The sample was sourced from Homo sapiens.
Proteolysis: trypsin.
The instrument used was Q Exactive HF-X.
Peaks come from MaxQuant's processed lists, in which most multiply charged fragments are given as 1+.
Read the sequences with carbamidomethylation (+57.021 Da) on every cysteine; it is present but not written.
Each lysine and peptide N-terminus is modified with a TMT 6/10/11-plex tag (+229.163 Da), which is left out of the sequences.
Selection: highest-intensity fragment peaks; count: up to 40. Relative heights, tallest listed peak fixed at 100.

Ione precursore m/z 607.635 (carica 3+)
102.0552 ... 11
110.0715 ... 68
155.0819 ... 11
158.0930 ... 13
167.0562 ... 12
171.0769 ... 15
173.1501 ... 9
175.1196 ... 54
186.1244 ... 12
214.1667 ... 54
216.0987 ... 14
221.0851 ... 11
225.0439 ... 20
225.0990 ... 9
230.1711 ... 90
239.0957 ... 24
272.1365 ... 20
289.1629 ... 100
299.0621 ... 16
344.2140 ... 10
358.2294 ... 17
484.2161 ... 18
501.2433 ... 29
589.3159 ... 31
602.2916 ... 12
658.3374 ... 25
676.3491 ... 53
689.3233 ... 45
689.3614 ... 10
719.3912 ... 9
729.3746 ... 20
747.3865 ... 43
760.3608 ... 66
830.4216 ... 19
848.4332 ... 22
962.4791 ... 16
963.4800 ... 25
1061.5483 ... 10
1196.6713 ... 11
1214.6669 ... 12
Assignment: QSSGSATNVASTPDNR 0.99
Theoretical neutral mass: 1819.8863 Da | Cleavages seen: 12 of 15 | From protein: CLIP-associating protein 1 (CLASP1, Q7Z460) | Neutral mass: 1819.883 Da
Fragment matches:
289.1629	y2
230.1711	cleaved tag
760.3608	y7
175.1196	y1
676.3491	b5
689.3233	y6
747.3865	b6
589.3159	b4
501.2433	y4
658.3374	b5-H2O
848.4332	b7
272.1365	y2-NH3
729.3746	b6-H2O
830.4216	b7-H2O
484.2161	y4-NH3
358.2294	b1
962.4791	b8
216.0987	int. TN
158.0930	y1-NH3
602.2916	y5
1061.5483	b9
719.3912	a6